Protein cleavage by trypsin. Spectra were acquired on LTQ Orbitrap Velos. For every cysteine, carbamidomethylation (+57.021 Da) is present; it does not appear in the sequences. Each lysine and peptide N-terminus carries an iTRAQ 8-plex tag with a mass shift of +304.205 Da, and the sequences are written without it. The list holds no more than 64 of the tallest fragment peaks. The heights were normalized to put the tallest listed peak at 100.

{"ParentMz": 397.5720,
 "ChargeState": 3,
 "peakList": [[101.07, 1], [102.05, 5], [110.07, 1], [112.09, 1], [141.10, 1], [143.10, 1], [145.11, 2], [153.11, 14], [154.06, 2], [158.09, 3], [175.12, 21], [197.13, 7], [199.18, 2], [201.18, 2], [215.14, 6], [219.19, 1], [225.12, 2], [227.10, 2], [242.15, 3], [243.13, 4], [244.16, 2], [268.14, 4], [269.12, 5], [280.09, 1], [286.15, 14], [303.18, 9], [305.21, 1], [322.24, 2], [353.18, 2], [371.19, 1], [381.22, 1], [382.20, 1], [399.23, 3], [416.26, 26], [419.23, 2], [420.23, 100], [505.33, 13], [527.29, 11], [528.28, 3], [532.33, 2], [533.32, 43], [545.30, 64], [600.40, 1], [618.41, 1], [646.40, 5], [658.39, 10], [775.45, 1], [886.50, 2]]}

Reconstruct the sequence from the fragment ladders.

The precursor appears at m/z 397.5720 with charge 3+; its neutral mass is 1189.694 Da.

The y series is read from the C-terminus and starts from water plus a proton (19.018):
y1 175.12: +156.10 = R
y2 303.18: +128.06 = Q
y3 416.26: +113.08 = L/I
y4 545.30: +129.04 = E
y5 658.39: +113.09 = L/I
From the last y ion to the whole peptide (MH+): 532.31 = perhaps D + L/I, or E + V, or M + P, after taking off the terminal +304.21 (order unknown)

Reading the b ions from the N-terminus, with a proton (1.007) as the start:
b1 420.23: +419.22 = D with the terminal +304.21
b2 533.32: +113.09 = L/I
b3 646.40: +113.08 = L/I
b4 775.45: +129.05 = E
The gap from the last b ion to the whole peptide (MH+, less water) is 397.24, which corresponds to a gap, not read here

The matched peptide is DLIELQR, calculated mass 1189.697 Da. Note that the steps do not separate L from I.

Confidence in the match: secure, 99%
Explained peaks:
ion	m/z
b1	420.23
y4	545.30
b2	533.32
y3	416.26
y1	175.12
y2-NH3	286.15
a2	505.33
y4-H2O	527.29
y5	658.39
y2	303.18
internal IE-CO	215.14
b3	646.40
imm E	102.05
internal IE	243.13
y3-NH3	399.23
internal LQ	242.15
y1-NH3	158.09
internal IE-H2O	225.12
internal ELQ-H2O	353.18
cleaved tag	305.21
imm R-NH3	112.09
imm Q	101.07
b4	775.45
a3	618.41
internal ELQ	371.19